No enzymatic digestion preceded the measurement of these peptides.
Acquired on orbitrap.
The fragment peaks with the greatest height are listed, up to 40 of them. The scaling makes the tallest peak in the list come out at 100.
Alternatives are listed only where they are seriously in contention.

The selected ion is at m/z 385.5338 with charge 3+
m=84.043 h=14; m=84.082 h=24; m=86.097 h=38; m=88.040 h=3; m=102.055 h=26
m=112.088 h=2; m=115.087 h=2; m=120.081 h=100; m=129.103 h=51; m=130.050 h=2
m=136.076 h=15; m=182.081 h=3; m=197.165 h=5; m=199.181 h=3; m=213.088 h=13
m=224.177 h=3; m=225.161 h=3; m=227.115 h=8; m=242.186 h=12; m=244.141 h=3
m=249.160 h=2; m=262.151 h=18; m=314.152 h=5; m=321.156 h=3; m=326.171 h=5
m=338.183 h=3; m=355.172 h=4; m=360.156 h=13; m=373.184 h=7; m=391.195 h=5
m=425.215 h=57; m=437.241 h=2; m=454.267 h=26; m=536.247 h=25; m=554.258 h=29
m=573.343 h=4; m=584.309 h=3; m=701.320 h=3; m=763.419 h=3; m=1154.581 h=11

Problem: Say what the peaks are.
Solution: 84.08: immonium K-NH3, 86.10: immonium L/I, 88.04: immonium D, 102.06: immonium E, 112.09: immonium R-NH3, 120.08: immonium F, 136.08: immonium Y, 182.08: y1, 213.09: internal PD, 224.18: b2-H2O, 225.16: b2-NH3, 242.19: b2, 244.14: internal SR, 321.16: y2-NH3, 326.17: internal LPD, 338.18: y2, 355.17: internal ESR-H2O, 360.16: internal PDF, 373.18: internal ESR, 425.22: y3, 437.24: b4-NH3, 454.27: b4, 536.25: y4-H2O, 554.26: y4, 584.31: b5-NH3, 701.32: y5, 1154.58: p

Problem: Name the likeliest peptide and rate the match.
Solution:
1) KLPDFESRY | very strong

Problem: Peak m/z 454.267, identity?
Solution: The ion b4 gives the peak at m/z 454.267; it corresponds to the first 4 residues (KLPD), charge 1+.

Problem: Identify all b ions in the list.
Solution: b2 and b4.

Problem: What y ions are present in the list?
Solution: y1, y2, y3, y4 and y5.